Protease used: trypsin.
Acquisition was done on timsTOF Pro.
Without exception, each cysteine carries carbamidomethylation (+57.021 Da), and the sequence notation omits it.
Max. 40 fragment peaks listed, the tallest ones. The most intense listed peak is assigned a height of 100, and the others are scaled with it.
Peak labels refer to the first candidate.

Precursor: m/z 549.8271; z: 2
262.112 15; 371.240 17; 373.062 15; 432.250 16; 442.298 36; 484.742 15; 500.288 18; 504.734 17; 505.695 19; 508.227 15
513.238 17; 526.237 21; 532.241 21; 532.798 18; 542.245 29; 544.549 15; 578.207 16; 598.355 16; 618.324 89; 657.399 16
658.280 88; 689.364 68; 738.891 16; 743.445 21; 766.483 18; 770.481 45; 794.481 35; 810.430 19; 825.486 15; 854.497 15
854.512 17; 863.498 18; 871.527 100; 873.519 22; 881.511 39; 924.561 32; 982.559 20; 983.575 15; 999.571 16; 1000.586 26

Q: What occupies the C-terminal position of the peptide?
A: It is lysine (K).

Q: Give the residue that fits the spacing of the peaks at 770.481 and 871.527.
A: The distance between the peaks is 101.046, which fits the residue mass of threonine (T), 101.048.

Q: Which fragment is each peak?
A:
ion	m/z
y6	657.399
y7 +L	770.481
y8 +T	871.527
b7	794.481
b8 +S	881.511
y8-NH3	854.497
y9-NH3	982.559
b8-H2O	863.498
a7	766.483

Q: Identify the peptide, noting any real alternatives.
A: VQTLRPVSAK
Confidence in the match: near certain

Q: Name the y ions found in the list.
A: y6, y7 and y8.